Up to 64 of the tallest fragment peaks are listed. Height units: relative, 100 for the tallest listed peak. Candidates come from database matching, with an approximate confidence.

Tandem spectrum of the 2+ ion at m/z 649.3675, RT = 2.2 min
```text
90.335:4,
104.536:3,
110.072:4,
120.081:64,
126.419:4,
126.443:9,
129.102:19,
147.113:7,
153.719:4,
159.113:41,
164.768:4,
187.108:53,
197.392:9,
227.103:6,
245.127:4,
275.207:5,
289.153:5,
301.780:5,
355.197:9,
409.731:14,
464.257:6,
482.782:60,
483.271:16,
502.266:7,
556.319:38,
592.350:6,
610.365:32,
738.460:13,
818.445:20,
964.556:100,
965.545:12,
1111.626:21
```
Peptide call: SVFPEKPTHKK
Reliability: 99%
Mods: none
Molecular formula: C60H96N16O16
Error: +1.1 ppm
Share of listed intensity explained: 80%
Bond coverage: 6 of 10
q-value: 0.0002
Protein: Peptide hydrolase (SMACR_01126, A0A8S8ZU21)
Protein positions: 93-103
Observed mass: 1296.720 Da
Residues whose order the peaks leave open: S1-V2, P4-E5, P7-H9
Annotated peaks: imm(H) = 110.07, imm(F) = 120.08, y1-H2O+ = 129.10, y1+ = 147.11, a2+ = 159.11, b2+ = 187.11, int PE = 227.10, int FP = 245.13, y2+ = 275.21, int PEK = 355.20, y8++ = 482.78, int FPEK = 502.27, y9++ = 556.32, y5+ = 610.37, y6+ = 738.46, y8+ = 964.56, y9+ = 1111.63

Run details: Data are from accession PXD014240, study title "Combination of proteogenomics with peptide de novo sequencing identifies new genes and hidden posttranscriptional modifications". The specimen is from Sordaria macrospora. The sample: strain: R19027 (wild type); genotype: wild type; genome: PRJNA391581; material: mycelium; time: 7 days; medium: BMM liquid medium; method: trypsin digestion, pH 8. Proteolysis was carried out with trypsin.